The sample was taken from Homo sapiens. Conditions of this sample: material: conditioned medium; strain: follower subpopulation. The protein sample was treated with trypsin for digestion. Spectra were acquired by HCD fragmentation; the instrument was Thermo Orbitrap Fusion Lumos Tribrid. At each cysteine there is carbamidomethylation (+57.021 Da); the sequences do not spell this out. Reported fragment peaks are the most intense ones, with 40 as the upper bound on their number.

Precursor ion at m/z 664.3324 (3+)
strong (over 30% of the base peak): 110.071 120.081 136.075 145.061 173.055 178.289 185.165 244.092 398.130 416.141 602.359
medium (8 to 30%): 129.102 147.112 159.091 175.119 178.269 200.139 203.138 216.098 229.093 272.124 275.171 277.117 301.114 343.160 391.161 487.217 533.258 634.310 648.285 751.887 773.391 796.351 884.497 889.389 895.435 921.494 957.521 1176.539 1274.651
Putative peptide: DGAGDVAFVKHSTIFENLA, probable
Mods: none | Chemical formula: C89H135N23O29 | Monoisotopic mass: 1989.9796 Da | Error: -2.1 ppm | Protein: Serotransferrin (TF, P02787) | Taxon: Homo sapiens | Specificity: one end was not made by the enzyme | Order taken from the database: D1-G2, V6-F15, E16-N17, L18-A19
Labelled peaks: y2+ at 203.138, b2+ at 173.055, b3+ at 244.092, b4+ at 301.114, b5+ at 416.141, b15++ at 773.391, b5-H2O+ at 398.130, b13-H2O++ at 634.310, a2+ at 145.061, a3+ at 216.098, int(GDV) at 272.124, int(FE) at 277.117, int(AGDV) at 343.160, int(FEN) at 391.161, imm H at 110.071, imm F at 120.081